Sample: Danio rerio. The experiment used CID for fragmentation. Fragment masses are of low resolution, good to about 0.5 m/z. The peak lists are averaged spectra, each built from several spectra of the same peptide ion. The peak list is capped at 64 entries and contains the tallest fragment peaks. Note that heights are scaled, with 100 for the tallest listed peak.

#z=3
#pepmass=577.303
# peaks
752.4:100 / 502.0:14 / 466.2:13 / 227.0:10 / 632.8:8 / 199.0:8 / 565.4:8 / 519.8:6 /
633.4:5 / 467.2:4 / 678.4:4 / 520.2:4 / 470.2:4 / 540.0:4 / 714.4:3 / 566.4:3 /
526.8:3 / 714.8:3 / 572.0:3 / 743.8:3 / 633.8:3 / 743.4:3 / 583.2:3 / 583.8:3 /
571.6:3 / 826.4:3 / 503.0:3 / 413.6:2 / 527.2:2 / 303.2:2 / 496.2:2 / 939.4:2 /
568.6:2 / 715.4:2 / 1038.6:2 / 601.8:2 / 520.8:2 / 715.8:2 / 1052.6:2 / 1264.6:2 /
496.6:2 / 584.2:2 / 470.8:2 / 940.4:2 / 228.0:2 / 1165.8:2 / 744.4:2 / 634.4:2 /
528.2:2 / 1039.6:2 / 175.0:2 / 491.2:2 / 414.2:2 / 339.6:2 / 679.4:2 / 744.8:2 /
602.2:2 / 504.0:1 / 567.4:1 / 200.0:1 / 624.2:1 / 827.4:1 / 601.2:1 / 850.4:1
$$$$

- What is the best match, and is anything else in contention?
  LIPDNPAEMALVYQR [0.99]

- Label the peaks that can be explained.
  227.0 is b2, 303.2 is y2, 466.2 is y3, 467.2 is y3+i, 496.2 is y8-H2O²⁺, 526.8 is b10²⁺, 565.4 is y4, 566.4 is y4+i, 571.6 is precursor-H2O³⁺, 583.2 is b11²⁺, 632.8 is b12²⁺, 678.4 is y5, 679.4 is y5+i, 714.4 is b13²⁺, 743.4 is y13-H2O²⁺, 752.4 is y13²⁺

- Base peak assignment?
  The ion observed at m/z 752.4 is y13²⁺. It represents the last 13 residues (PDNPAEMALVYQR), charge 2+.

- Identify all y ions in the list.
  y2, y3, y4, y5 and y13.